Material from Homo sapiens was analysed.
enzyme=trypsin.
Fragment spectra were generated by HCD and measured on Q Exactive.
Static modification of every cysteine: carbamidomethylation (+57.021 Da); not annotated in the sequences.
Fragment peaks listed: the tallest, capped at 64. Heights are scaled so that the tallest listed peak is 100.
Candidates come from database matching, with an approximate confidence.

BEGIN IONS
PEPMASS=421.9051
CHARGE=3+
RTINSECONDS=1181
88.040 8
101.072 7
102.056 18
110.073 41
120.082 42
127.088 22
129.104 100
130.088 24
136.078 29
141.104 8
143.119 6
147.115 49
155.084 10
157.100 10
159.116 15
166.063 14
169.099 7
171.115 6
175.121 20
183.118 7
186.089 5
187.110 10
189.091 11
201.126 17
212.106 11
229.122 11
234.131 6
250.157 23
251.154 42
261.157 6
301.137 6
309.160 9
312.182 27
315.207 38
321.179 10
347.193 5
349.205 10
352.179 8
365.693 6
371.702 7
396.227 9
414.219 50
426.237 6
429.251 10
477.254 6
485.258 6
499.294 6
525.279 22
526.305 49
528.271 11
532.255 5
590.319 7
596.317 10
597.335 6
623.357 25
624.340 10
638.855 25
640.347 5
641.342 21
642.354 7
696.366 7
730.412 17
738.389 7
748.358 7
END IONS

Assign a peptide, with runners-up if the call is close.
IHYINPPNPAK [almost certain]

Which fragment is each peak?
[(110.073, "immonium H"), (129.104, "y1-H2O+"), (130.088, "y1-NH3+"), (136.078, "immonium Y"), (141.104, "internal PA-CO"), (147.115, "y1+"), (169.099, "internal PA"), (201.126, "y2-NH3+"), (212.106, "internal NP"), (251.154, "b2+"), (309.160, "internal NPP"), (312.182, "y6++"), (315.207, "y3+"), (321.179, "b5++"), (414.219, "b3+"), (429.251, "y4+"), (477.254, "internal PPNPA"), (526.305, "y5+"), (623.357, "y6+"), (641.342, "b5+")]

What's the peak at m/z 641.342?
The peak at m/z 641.342 is the ion b5+, which here means the first 5 residues (IHYIN), charge 1+.

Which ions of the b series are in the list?
b2, b3 and b5.

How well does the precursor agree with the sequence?
The computed m/z is 421.8997; the error is therefore +12.9 ppm.

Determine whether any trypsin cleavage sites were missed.
Zero.